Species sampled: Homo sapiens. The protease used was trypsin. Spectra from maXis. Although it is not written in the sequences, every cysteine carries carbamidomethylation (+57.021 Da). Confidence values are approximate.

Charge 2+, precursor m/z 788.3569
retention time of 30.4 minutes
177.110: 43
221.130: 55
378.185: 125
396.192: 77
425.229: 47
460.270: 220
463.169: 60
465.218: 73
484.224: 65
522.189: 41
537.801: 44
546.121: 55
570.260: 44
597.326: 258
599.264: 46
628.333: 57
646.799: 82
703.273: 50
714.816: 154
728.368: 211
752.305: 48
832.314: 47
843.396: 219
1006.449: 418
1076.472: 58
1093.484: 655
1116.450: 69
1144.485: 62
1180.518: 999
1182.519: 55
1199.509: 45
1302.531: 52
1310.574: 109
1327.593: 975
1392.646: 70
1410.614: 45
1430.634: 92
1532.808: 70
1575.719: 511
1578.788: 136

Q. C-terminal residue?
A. Arginine, i.e. R.

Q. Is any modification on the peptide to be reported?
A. No modification to report.

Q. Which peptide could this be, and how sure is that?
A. FTFSSYDMHWVR (confidence 99%)

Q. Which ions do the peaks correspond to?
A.
a2+ 221.13
b3-H2O+ 378.19
b3+ 396.19
y3+ 460.27
b4-H2O+ 465.22
b5+ 570.26
y4+ 597.33
y11++ 714.82
y5+ 728.37
y6+ 843.40
y7+ 1006.45
y8-NH3+ 1076.47
y8+ 1093.48
b9+ 1116.45
y9+ 1180.52
b10+ 1302.53
y10-NH3+ 1310.57
y10+ 1327.59
y11-H2O+ 1410.61
precursor+ 1575.72

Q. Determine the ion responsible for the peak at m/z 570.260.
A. Ion b5+ is the peak at m/z 570.260: the first 5 residues (FTFSS), charge 1+.

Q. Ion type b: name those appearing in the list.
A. b3, b5, b9 and b10.

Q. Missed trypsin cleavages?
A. It has none.

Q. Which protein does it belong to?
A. Immunoglobulin heavy variable 3-13 (IGHV3-13, P01766), residues 46 to 57.